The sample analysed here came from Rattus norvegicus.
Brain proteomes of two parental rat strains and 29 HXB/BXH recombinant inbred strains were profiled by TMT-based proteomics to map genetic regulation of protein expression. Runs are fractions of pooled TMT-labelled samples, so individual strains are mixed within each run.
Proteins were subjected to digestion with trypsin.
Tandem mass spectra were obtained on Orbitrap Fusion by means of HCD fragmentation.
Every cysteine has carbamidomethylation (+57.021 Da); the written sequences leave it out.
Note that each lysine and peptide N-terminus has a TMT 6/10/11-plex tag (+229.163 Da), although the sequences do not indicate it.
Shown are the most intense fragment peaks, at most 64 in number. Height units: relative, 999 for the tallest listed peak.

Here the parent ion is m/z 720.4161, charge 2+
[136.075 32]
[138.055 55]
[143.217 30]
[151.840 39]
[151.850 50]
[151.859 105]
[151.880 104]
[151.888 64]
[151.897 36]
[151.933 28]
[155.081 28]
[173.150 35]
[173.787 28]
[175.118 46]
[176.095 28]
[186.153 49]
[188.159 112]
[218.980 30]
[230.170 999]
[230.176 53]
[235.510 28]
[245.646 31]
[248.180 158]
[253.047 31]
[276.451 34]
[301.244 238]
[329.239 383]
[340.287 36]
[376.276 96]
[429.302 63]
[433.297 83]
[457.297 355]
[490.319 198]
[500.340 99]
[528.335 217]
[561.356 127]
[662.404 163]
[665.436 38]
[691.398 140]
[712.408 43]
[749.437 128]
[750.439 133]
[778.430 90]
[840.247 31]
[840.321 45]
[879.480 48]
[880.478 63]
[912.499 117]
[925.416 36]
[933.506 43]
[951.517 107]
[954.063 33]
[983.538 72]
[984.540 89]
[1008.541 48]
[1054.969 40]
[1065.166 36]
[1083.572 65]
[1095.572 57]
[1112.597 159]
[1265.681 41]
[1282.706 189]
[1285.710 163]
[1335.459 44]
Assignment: VQAYSTAGGK, probability 99%
Modified residues: only the fixed ones
Formula: C58[13C]8H108N14[15N]2O19
Calculated mass: 1438.8186 Da
Matched intensity: 59%
Bonds covered: 9 of 9
Observed mass: 1438.818 Da
Order not shown by the fragments: none
What each peak is:
m/z 136.075: imm(Y)
m/z 230.170: intact tag
m/z 301.244: a1+
m/z 329.239: b1+
m/z 376.276: y1+
m/z 429.302: a2+
m/z 433.297: y2+
m/z 457.297: b2+
m/z 490.319: y3+
m/z 500.340: a3+
m/z 528.335: b3+
m/z 561.356: y4+
m/z 662.404: y5+
m/z 691.398: b4+
m/z 749.437: y6+
m/z 750.439: a5+
m/z 778.430: b5+
m/z 879.480: b6+
m/z 912.499: y7+
m/z 983.538: y8+